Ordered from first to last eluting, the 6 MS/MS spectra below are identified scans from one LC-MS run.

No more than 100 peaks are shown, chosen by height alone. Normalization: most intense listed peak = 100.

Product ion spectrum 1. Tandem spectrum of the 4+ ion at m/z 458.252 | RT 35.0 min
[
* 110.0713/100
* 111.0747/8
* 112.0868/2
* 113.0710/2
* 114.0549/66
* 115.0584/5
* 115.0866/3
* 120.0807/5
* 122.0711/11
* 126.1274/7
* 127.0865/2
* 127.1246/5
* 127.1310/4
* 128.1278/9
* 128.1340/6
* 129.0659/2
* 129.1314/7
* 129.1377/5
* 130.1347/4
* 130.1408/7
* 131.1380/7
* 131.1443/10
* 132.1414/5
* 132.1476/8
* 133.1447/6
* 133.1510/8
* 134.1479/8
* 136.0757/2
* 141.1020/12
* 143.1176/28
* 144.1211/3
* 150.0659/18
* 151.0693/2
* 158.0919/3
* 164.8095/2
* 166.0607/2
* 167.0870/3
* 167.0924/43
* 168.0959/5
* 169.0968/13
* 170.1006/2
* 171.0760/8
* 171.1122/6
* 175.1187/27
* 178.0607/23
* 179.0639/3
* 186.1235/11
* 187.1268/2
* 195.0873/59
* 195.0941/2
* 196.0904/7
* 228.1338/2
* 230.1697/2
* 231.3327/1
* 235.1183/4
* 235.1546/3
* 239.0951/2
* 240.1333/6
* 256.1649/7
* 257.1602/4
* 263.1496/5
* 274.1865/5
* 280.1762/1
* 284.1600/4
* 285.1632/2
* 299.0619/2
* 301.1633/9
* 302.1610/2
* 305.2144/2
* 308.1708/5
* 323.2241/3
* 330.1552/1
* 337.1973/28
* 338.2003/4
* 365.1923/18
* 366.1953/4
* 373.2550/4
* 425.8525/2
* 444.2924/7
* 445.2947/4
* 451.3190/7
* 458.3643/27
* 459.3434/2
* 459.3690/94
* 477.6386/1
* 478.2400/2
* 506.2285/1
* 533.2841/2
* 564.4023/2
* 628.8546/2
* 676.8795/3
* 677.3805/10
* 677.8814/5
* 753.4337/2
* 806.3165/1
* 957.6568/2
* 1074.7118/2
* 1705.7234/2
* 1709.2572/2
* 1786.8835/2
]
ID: [Acetyl]-AGLGHPAAFGRATHAVVR, high, 99%
Annotation: imm. H 110.0713, imm. H iso1 111.0747, imm. R-NH3 112.0868, b1 114.0549, b1 iso1 115.0584, imm. F 120.0807, reporter ion 126.1274, reporter ion 127.1246, reporter ion 127.1310, reporter ion 128.1278, reporter ion 128.1340, reporter ion 129.1314, reporter ion 129.1377, reporter ion 130.1347, reporter ion 130.1408, reporter ion 131.1380, reporter ion 131.1443, reporter ion 132.1414, reporter ion 132.1476, reporter ion 133.1447, reporter ion 133.1510, reporter ion 134.1479, y1-NH3 158.0919, b2 171.0760, y1 175.1187, internal GLG 228.1338, internal PAA 240.1333, a3 256.1649, y2-NH3 257.1602, y2 274.1865, b3 284.1600, b3 iso1 285.1632, internal LGH 308.1708, internal GLGH 365.1923, internal GLGH iso1 366.1953, y3 373.2550, y4 444.2924, y4 iso1 445.2947, b5 478.2400, y13^2+ 676.8795, y7 753.4337

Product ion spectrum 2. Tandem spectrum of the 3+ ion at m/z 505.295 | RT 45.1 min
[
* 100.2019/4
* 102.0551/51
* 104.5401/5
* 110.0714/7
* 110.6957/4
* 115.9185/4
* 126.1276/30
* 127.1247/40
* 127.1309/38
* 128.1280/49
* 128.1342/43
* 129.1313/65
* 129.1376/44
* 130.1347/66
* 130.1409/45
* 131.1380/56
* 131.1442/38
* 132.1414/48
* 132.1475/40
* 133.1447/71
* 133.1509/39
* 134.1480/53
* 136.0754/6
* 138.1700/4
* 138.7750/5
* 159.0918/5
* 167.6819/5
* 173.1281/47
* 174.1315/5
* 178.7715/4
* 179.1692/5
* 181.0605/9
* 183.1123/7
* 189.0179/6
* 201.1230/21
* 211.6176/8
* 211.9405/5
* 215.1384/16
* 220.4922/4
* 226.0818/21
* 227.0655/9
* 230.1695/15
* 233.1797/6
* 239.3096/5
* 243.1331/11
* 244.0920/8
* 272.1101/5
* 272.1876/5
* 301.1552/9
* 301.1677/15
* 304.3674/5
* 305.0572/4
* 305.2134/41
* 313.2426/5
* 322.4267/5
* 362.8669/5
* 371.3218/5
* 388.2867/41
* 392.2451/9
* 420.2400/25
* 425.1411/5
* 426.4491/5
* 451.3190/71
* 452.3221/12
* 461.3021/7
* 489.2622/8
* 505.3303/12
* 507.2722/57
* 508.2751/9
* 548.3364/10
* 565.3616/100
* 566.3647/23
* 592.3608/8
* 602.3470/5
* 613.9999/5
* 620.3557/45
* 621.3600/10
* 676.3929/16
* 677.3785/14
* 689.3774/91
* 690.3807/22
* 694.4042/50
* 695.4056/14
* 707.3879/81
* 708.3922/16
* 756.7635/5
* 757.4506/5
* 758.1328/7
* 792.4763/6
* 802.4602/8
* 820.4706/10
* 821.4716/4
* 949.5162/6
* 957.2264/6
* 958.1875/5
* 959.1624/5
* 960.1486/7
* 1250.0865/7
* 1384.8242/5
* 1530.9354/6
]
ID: [TMTpro]-DSISIENK[TMTpro], high, 99%
Annotation: imm. E 102.0551, reporter ion 126.1276, reporter ion 127.1247, reporter ion 127.1309, reporter ion 128.1280, reporter ion 128.1342, reporter ion 129.1313, reporter ion 129.1376, reporter ion 130.1347, reporter ion 130.1409, reporter ion 131.1380, reporter ion 131.1442, reporter ion 132.1414, reporter ion 132.1475, reporter ion 133.1447, reporter ion 133.1509, reporter ion 134.1480, internal SI-CO 173.1281, internal SI-CO iso1 174.1315, internal SI-H2O 183.1123, internal SI 201.1230, internal IE-CO 215.1384, internal EN-H2O 226.0818, internal IE 243.1331, internal EN 244.0920, whole tag 305.2134, a1 392.2451, b1 420.2400, y1 451.3190, y1 iso1 452.3221, b2-H2O 489.2622, b2 507.2722, b2 iso1 508.2751, y2-NH3 548.3364, y2 565.3616, y2 iso1 566.3647, a3 592.3608, b3-H2O 602.3470, b3 620.3557, b3 iso1 621.3600, y3-H2O 676.3929, y3-NH3 677.3785, b4-H2O 689.3774, b4-H2O iso1 690.3807, y3 694.4042, y3 iso1 695.4056, b4 707.3879, b4 iso1 708.3922, a5 792.4763, b5-H2O 802.4602, b5 820.4706, b5 iso1 821.4716, b6 949.5162

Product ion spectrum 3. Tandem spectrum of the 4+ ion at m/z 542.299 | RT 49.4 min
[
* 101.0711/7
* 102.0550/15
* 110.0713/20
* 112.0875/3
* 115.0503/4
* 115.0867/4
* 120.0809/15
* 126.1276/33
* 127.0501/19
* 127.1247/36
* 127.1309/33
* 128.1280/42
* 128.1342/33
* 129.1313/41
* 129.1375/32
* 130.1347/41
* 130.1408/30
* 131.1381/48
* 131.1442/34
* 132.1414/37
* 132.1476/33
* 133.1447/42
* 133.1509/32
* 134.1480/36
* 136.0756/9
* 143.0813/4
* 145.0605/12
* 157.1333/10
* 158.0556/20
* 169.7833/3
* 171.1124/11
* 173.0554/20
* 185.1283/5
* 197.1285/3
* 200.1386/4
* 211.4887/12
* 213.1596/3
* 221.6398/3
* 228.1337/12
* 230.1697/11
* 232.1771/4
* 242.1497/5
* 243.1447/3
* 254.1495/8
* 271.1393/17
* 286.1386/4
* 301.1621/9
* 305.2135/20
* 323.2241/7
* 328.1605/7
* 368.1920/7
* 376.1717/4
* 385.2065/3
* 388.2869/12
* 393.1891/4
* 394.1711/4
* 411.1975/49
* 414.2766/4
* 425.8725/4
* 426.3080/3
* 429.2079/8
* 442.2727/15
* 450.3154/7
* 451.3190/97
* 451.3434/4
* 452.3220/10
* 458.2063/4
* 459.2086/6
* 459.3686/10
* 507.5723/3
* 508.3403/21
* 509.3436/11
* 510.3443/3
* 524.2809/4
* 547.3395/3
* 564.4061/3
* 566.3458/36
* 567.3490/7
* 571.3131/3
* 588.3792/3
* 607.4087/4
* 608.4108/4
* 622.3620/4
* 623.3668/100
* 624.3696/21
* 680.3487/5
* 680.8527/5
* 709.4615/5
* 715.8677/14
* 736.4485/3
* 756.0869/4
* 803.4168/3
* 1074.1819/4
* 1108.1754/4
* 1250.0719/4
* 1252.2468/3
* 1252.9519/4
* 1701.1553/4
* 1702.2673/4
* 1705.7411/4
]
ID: [TMTpro]-HEGFERDLAALGDK[TMTpro], high, 99%
Annotation: imm. E 102.0550, imm. H 110.0713, imm. R-NH3 112.0875, imm. F 120.0809, reporter ion 126.1276, reporter ion 127.1247, reporter ion 127.1309, reporter ion 128.1280, reporter ion 128.1342, reporter ion 129.1313, reporter ion 129.1375, reporter ion 130.1347, reporter ion 130.1408, reporter ion 131.1381, reporter ion 131.1442, reporter ion 132.1414, reporter ion 132.1476, reporter ion 133.1447, reporter ion 133.1509, reporter ion 134.1480, b1^2+ 221.6398, internal ALG 242.1497, internal LGD 286.1386, whole tag 305.2135, a1 414.2766, b1 442.2727, y1 451.3190, y1 iso1 452.3220, y2 566.3458, y2 iso1 567.3490, b2 571.3131, y3 623.3668, y3 iso1 624.3696, b9^2+ 680.3487, b9^2+ iso1 680.8527, b10^2+ 715.8677, y4 736.4485

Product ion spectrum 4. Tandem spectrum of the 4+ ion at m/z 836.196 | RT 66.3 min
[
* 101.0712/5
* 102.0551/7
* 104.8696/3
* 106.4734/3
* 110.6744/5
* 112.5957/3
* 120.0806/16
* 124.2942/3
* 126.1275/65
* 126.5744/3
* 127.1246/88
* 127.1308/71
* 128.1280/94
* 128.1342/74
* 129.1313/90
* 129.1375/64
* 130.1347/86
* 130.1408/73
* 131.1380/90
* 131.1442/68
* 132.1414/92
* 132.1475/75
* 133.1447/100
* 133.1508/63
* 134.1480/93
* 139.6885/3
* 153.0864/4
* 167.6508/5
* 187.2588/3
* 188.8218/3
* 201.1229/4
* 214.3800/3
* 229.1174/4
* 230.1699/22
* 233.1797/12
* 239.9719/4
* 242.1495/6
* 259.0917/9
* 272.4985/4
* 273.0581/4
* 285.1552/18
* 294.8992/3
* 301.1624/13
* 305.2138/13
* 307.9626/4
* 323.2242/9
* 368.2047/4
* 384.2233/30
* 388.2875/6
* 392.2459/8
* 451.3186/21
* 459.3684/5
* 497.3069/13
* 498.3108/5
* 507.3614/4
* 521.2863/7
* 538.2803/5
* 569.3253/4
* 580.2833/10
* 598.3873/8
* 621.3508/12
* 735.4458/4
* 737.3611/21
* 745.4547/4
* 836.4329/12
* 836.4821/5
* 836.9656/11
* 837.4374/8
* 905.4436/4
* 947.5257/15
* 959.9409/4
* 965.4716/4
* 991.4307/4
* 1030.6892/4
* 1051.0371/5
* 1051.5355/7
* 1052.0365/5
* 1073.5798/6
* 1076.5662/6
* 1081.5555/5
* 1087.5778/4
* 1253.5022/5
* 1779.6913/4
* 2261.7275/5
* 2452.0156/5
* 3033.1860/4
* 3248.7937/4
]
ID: [TMTpro]-SESEVEEAAAIIAQRPDNPREFFK[TMTpro], fairly high, 90%
Annotation: imm. Q 101.0712, imm. E 102.0551, imm. F 120.0806, reporter ion 126.1275, reporter ion 127.1246, reporter ion 127.1308, reporter ion 128.1280, reporter ion 128.1342, reporter ion 129.1313, reporter ion 129.1375, reporter ion 130.1347, reporter ion 130.1408, reporter ion 131.1380, reporter ion 131.1442, reporter ion 132.1414, reporter ion 132.1475, reporter ion 133.1447, reporter ion 133.1508, reporter ion 134.1480, whole tag 305.2138, internal NPR 368.2047, b1 392.2459, y1 451.3186, b2 521.2863, internal REFF 580.2833, y2 598.3873, y7^2+ 621.3508, b4 737.3611, y3 745.4547, b6 965.4716, b17^2+ 1051.0371, b17^2+ iso1 1051.5355, b17^2+ iso2 1052.0365

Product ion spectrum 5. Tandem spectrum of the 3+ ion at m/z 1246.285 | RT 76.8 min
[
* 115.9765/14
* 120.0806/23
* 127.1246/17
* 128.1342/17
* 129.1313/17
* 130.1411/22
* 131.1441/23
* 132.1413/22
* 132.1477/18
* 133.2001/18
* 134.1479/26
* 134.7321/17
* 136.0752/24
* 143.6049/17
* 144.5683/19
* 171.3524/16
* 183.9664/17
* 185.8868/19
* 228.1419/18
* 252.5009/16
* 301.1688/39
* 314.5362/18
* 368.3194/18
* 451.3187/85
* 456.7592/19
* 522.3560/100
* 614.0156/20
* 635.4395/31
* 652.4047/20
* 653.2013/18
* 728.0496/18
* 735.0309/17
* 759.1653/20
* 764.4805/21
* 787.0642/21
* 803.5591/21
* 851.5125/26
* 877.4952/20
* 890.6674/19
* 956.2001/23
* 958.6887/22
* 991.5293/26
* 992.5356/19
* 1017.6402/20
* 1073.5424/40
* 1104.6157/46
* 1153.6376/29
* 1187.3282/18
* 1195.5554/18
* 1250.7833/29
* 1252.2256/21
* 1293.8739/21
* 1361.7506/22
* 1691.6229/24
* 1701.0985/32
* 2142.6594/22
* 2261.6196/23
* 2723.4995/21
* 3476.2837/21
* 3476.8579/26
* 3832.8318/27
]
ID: [TMTpro]-QETLTNISAVNYDFDEEYFSNTSELAK[TMTpro], fairly high, 90%
Annotation: imm. F 120.0806, reporter ion 127.1246, reporter ion 128.1342, reporter ion 129.1313, reporter ion 130.1411, reporter ion 131.1441, reporter ion 132.1413, reporter ion 132.1477, reporter ion 134.1479, imm. Y 136.0752, y1 451.3187, y2 522.3560, y3 635.4395, y4 764.4805, y5 851.5125, b5 877.4952, b6 991.5293, b6 iso1 992.5356, b7 1104.6157, y8 1153.6376, b10 1361.7506

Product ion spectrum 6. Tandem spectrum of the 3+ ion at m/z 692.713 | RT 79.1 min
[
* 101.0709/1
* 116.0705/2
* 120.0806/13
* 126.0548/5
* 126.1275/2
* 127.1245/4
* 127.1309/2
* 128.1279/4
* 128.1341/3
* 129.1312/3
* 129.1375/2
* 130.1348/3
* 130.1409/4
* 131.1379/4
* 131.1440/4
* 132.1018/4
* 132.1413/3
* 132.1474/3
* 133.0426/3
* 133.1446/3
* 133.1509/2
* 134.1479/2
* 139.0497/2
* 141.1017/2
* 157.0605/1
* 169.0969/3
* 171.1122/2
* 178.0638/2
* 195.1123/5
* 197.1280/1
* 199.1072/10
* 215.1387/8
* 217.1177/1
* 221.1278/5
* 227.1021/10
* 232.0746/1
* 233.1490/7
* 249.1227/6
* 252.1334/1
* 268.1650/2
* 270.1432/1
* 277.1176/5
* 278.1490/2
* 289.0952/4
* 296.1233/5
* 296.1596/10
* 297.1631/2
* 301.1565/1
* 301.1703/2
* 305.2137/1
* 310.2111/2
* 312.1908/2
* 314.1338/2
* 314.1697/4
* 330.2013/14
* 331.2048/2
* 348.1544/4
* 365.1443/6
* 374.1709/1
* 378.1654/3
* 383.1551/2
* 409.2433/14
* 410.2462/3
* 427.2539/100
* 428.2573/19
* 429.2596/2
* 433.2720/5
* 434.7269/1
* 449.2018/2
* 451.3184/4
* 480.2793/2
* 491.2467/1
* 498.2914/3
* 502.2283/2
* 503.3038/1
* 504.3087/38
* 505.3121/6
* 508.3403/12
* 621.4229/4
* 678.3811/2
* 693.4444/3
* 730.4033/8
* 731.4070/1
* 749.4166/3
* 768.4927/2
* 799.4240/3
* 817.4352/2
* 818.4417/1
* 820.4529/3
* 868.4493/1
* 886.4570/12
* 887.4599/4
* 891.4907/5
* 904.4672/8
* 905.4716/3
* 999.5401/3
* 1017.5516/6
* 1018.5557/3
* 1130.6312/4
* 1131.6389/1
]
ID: [TMTpro]-GAAPESSLITFEAAPPTL, high, 99%
Annotation: imm. F 120.0806, reporter ion 126.1275, reporter ion 127.1245, reporter ion 127.1309, reporter ion 128.1279, reporter ion 128.1341, reporter ion 129.1312, reporter ion 129.1375, reporter ion 130.1348, reporter ion 130.1409, reporter ion 131.1379, reporter ion 131.1440, reporter ion 132.1413, reporter ion 132.1474, reporter ion 133.1446, reporter ion 133.1509, reporter ion 134.1479, internal AP-CO 141.1017, internal AP 169.0969, internal PT-CO 171.1122, internal PP 195.1123, internal PT 199.1072, y2-H2O 215.1387, internal TF-CO 221.1278, internal PE 227.1021, y2 233.1490, internal TF 249.1227, internal FE 277.1176, internal PPT-H2O 278.1490, internal PES-H2O 296.1233, internal PPT 296.1596, internal PPT iso1 297.1631, whole tag 305.2137, y3-H2O 312.1908, internal PES 314.1338, y3 330.2013, y3 iso1 331.2048, internal FEA 348.1544, internal TFE 378.1654, y4-H2O 409.2433, y4-H2O iso1 410.2462, y4 427.2539, y4 iso1 428.2573, y4 iso2 429.2596, b2 433.2720, internal TFEA 449.2018, y5-H2O 480.2793, internal ITFE 491.2467, y5 498.2914, b3 504.3087, b3 iso1 505.3121, b5 730.4033, b5 iso1 731.4070, b6-H2O 799.4240, b6 817.4352, b6 iso1 818.4417, b7-H2O 886.4570, b7-H2O iso1 887.4599, b7 904.4672, b7 iso1 905.4716, b8-H2O 999.5401, b8 1017.5516, b8 iso1 1018.5557, b9 1130.6312, b9 iso1 1131.6389
Another precursor seems to contribute: [TMTpro]-EMLAAAC[Carbamidomethyl]QMFLGK[TMTpro]/3 at m/z 693.38, with y1 451.3184, y2 508.3403, y3 621.4229, b3 678.3811, b4 749.4166, y4 768.4927, b5 820.4529, b6 891.4907

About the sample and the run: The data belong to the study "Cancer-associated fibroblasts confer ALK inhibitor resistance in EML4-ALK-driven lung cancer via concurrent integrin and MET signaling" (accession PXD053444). Taxonomy: Homo sapiens. Experimental condition: run type: fraction series; extract: whole proteome (no phospho-enrichment); tmt channels: vehicle (DMSO) or ALK inhibitor (AL1), monoculture or coculture with fibroblasts, 4 replicates each; fraction: 11. Enzyme used for proteolysis: trypsin. Measured on Q Exactive (HCD).